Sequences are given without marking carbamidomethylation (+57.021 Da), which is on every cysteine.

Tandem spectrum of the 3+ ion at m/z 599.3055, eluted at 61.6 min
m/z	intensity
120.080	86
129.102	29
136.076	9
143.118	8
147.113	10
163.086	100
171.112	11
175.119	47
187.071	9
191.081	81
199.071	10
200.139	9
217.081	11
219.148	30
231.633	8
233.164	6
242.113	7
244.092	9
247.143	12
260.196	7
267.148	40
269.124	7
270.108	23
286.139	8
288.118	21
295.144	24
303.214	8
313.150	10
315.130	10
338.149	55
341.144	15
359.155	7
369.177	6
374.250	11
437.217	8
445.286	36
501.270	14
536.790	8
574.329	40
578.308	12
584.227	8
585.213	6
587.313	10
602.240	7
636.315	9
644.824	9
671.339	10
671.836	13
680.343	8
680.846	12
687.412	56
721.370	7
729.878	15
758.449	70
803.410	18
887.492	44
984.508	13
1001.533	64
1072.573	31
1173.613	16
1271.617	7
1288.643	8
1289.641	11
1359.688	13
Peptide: (+43.01)-FFVADTANEALEAAKR
ID confidence: very strong, 99%
Modifications: carbamylation on the N-terminus
Molecular formula: C79H122N22O26
Intensity explained: 85%
Backbone bonds with an ion: 15 of 15
Protein match: Succinate--CoA ligase [GDP-forming] subunit beta, mitochondrial (SUCLG2, Q96I99)
Taxon: Homo sapiens
Observed mass: 1794.895 Da
Residues the ladder does not order: none
Peak annotations:
120.080	86	imm F
129.102	29	none
136.076	9	none
143.118	8	internal VA-28
147.113	10	none
163.086	100	a1
171.112	11	internal VA
175.119	47	y1
187.071	9	internal AD
191.081	81	b1
199.071	10	internal DT-18
200.139	9	internal AK
217.081	11	internal DT
219.148	30	internal FV-28
231.633	8	none
233.164	6	none
242.113	7	none
244.092	9	internal NE
247.143	12	internal FV
260.196	7	none
267.148	40	none
269.124	7	none
270.108	23	internal ADT-18
286.139	8	internal VAD
288.118	21	internal ADT
295.144	24	none
303.214	8	y2
313.150	10	none
315.130	10	internal ANE
338.149	55	b2
341.144	15	none
359.155	7	internal ADTA
369.177	6	none
374.250	11	y3
437.217	8	b3
445.286	36	y4
501.270	14	y9^2+
536.790	8	y10^2+
574.329	40	y5
578.308	12	y11-18^2+
584.227	8	none
585.213	6	none
587.313	10	y11^2+
602.240	7	none
636.315	9	y12-17^2+
644.824	9	y12^2+
671.339	10	y13-18^2+
671.836	13	y13-17^2+
680.343	8	y13^2+
680.846	12	y13^2+ isotope
687.412	56	y6
721.370	7	y14-17^2+
729.878	15	y14^2+
758.449	70	y7
803.410	18	y15^2+
887.492	44	y8
984.508	13	y9-17
1001.533	64	y9
1072.573	31	y10
1173.613	16	y11
1271.617	7	y12-17
1288.643	8	y12
1289.641	11	y12 isotope
1359.688	13	y13

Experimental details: The biological material was derived from Homo sapiens. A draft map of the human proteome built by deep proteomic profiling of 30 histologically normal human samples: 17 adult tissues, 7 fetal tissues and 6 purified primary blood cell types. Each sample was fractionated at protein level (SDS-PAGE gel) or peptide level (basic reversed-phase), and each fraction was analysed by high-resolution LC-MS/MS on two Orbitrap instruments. Conditions of this sample: clinical group: histologically normal; time: fetal; material: testis; extract: basic reversed-phase peptide fractionation; method: basic reversed-phase fractionation, LTQ Orbitrap Elite; fraction: 12. Protease: trypsin. Fragmentation used: HCD.